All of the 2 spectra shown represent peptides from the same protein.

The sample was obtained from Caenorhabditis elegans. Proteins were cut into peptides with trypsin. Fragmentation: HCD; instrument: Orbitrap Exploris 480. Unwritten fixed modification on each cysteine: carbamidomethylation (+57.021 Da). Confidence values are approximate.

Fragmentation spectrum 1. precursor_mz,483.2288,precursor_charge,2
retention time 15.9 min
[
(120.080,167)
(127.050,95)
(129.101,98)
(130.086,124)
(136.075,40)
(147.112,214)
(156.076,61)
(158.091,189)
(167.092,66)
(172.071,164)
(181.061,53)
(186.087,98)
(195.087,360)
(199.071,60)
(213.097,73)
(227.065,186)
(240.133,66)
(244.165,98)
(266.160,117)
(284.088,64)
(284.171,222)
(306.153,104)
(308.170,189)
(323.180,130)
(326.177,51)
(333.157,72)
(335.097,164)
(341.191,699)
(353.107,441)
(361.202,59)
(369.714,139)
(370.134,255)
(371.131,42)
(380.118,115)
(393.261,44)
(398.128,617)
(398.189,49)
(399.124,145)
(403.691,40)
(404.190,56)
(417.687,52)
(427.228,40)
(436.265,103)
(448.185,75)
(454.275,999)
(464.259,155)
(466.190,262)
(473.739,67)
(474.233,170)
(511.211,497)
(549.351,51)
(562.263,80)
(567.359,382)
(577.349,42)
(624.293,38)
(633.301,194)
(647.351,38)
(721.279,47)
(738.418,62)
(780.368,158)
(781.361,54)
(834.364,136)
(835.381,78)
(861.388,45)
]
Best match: NAFATGCPK
Reliability: firm
Also possible: none close
Ion assignments: 147.112 y1, 633.301 y6, 158.091 a2, 120.080 imm(F), 780.368 y7, 130.086 y1-NH3, 186.087 b2, 244.165 y2, 129.101 y1-H2O, 562.263 b6, 333.157 b3, 404.190 b4

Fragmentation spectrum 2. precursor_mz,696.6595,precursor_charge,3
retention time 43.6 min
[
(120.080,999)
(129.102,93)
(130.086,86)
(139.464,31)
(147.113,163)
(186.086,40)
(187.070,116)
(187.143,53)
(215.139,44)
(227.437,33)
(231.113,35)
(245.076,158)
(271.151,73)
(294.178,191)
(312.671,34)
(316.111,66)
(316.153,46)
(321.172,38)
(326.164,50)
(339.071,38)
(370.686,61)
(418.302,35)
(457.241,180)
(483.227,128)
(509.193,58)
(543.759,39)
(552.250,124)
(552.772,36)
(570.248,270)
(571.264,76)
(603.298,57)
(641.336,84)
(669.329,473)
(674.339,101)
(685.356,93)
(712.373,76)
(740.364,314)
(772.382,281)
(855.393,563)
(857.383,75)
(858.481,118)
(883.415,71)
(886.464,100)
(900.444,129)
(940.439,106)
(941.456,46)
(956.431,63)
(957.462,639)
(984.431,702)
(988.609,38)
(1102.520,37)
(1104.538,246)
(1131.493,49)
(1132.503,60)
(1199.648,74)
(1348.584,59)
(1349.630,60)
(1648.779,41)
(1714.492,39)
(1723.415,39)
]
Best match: RNPDSVADEFGQSDLYFK
Reliability: firm
Also possible: none close
Ion assignments: 120.080 imm(F), 984.431 b9, 957.462 y8, 855.393 b8, 669.329 b6, 740.364 b7, 772.382 y6, 1104.538 y9, 294.178 y2, 457.241 y3, 147.113 y1, 245.076 internal DE, 900.444 y7, 483.227 b4, 552.250 b5-H2O, 187.070 internal AD, 940.439 y8-NH3, 685.356 y5, 129.102 y1-H2O, 130.086 y1-NH3, 641.336 a6, 712.373 a7, 271.151 b2, 883.415 y7-NH3, 316.111 internal ADE, 370.686 b7++, 1132.503 b10 13C, 1348.584 y11, 326.164 b6-H2O++, 1131.493 b10, 186.086 internal GQ, 543.759 y9-H2O++, 552.772 y9++

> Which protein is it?
Eukaryotic translation initiation factor 3 subunit L (eif-3.L, Q95QW0).

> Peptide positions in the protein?
RNPDSVADEFGQSDLYFK (219-236), NAFATGCPK (383-391).

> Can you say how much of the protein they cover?
27 of 537 residues covered (5%).